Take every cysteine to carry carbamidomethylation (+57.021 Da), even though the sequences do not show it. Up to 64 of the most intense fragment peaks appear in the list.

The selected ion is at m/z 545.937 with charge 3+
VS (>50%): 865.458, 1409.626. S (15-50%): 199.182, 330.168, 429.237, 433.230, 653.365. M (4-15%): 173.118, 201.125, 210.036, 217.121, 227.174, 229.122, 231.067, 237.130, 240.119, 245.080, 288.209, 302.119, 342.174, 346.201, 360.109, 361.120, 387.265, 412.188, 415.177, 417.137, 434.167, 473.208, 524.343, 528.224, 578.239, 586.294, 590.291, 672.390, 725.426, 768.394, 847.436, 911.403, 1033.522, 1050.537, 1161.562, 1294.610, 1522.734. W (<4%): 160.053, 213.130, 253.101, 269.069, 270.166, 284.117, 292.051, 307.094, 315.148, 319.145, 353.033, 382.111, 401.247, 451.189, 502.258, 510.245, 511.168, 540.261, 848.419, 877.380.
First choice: LLDDEGQPDEHVIR
Reliability: very high
Lower-ranked matches: none
Modifications: none
Bond coverage: 10 of 13
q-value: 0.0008
Neutral mass: 1634.789 Da
Residues whose order the peaks leave open: G6-Q7, E10-H11, I13-R14
Assignments: 199.182 -> a2, 227.174 -> b2, 288.209 -> y2, 387.265 -> y3, 433.230 -> y7++, 540.261 -> p-NH3+++, 590.291 -> y10++, 653.365 -> y5, 768.394 -> y6, 847.436 -> y7-H2O, 848.419 -> y7-NH3, 865.458 -> y7, 1033.522 -> y9-NH3, 1050.537 -> y9, 1161.562 -> y10-H2O, 1294.610 -> y11, 1409.626 -> y12, 1522.734 -> y13

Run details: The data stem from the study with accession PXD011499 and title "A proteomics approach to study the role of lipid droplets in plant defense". Sample from Arabidopsis thaliana. Protein cleavage by trypsin. Which instrument? TripleTOF 5600.